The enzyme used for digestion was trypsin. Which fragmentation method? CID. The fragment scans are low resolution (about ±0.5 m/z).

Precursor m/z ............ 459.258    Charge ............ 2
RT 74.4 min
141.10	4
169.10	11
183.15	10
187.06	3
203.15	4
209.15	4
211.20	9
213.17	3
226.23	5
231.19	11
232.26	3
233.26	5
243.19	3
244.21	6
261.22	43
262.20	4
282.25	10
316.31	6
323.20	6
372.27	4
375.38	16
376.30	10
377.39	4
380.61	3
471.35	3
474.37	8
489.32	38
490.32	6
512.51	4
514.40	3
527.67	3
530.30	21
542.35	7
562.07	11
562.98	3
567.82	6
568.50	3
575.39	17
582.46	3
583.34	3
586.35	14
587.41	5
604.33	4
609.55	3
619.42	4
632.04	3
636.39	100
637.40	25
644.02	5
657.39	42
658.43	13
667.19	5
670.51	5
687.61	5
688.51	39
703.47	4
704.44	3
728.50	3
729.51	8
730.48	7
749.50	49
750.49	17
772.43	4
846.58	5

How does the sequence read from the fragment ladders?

The 2+ precursor at m/z 459.258 corresponds to a neutral mass of 916.501 Da.

Start at 19.018 (water plus a proton) and follow the y series from the C-terminus:
y2 261.22: +242.20 = tentatively E + L/I, or K/Q + N, order unknown
y4 489.32: +228.10 = tentatively D + L/I, or E + V, or M + P, or N + N, order unknown
y5 636.39: +147.07 = F
y6 749.50: +113.11 = L/I
y7 846.58: +97.08 = P
MH+ minus the last y ion: 70.93 = A

b ladder (N-terminus first), start = proton (1.007):
b2 169.10: +168.09 = tentatively A + P, order unknown
b3 282.25: +113.15 = L/I
b5 542.35: +260.10 = tentatively E + M, or F + L/I, or L/I + M(+15.99), or P + Y, order unknown
b6 657.39: +115.04 = D
Going from the last b ion to the whole peptide (MH+ minus water): 242.11 = tentatively E + L/I, or K/Q + N, order unknown

From b 542.35, y 489.32 and the neutral mass: 113.15 = L/I

Combined: APLFLD<242.20>. These steps give only the mass of each gap. L stands for leucine or isoleucine, which have the same mass.

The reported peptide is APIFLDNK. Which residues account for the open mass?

242.20 Da is NK, whose residues add up to 242.138.
The whole peptide comes to 916.502 Da, against 916.501 measured.

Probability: 0.99
Fragment assignments:
141.10  a2
169.10  b2
243.19  y2-H2O
244.21  y2-NH3
261.22  y2
282.25  b3
375.38  y6²⁺
471.35  y4-H2O
489.32  y4
490.32  y4 iso1
514.40  a5
542.35  b5
619.42  y5-NH3
636.39  y5
637.40  y5 iso1
657.39  b6
658.43  b6 iso1
749.50  y6
750.49  y6 iso1
846.58  y7